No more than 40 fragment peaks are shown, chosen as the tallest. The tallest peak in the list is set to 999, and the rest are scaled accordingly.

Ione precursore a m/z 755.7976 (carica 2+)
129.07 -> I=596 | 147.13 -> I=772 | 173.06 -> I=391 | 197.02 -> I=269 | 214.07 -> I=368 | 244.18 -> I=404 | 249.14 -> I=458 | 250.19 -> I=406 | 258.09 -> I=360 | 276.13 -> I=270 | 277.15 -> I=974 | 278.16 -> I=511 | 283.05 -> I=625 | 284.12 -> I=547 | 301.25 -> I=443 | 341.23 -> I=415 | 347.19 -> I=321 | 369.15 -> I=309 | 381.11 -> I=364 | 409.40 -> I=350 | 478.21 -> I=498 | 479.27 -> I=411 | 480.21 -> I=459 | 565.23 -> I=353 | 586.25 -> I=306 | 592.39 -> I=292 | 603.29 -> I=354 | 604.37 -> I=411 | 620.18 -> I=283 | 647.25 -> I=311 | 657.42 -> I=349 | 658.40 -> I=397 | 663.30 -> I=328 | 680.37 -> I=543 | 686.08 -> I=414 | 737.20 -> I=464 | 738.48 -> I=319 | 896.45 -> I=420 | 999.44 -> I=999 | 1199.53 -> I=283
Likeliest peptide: VNSLCTDDDS(ph)PHK [0.98]
PTMs: phosphorylation on S10 | Formula: C57H92N17O27PS | Monoisotopic mass: 1509.5807 Da | Precursor mass error: -0.0 ppm | Species: Mus musculus | Order not fixed by the main ion series: V1-N2, L4-D8, D9-S10, P11-H12
Assigned peaks: 147.13 -> y1 +K, 381.11 -> y3 +PH, 663.30 -> y5 +DS(ph), 214.07 -> b2 +VN, 301.25 -> b3 +S, 129.07 -> y1-H2O, 565.23 -> y5-H3PO4, 680.37 -> y6-H3PO4, 896.45 -> y8-H3PO4, 999.44 -> y9-H3PO4, 1199.53 -> y11-H3PO4, 657.42 -> y12-H3PO4++, 197.02 -> b2-NH3, 283.05 -> b3-H2O

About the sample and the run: Sample origin: Mus musculus. What were the spectra measured on? Orbitrap Fusion Lumos. Fragment masses are of low resolution, good to about 0.5 m/z.